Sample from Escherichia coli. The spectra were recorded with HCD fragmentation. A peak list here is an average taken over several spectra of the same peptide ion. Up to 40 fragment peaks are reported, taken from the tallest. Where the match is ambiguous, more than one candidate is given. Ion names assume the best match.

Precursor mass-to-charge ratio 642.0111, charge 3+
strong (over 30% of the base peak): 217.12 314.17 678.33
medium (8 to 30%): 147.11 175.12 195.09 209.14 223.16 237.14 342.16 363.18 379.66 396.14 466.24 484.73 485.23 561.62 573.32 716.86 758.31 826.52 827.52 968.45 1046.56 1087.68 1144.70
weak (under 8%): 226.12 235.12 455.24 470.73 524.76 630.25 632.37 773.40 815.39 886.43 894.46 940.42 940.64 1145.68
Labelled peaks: 175.12 = y1 +R | 466.24 = y4 +GYA | 678.33 = y6 +PD | 815.39 = y7 +H | 886.43 = y8 +A | 716.86 = y13++ | 773.40 = y14++ +I | 561.62 = y15+++ +H
Match: KLHIAINTFAHPDGYAR
Estimated probability: 0.90
Modified residues: none
Cleavages seen: 8 of 16
Protein: Ubiquinone biosynthesis protein UbiU (ubiU, P45527)
Position in protein: 60-76
Residues the ladder does not order: K1-L2, A5-F9, P12-D13, G14-A16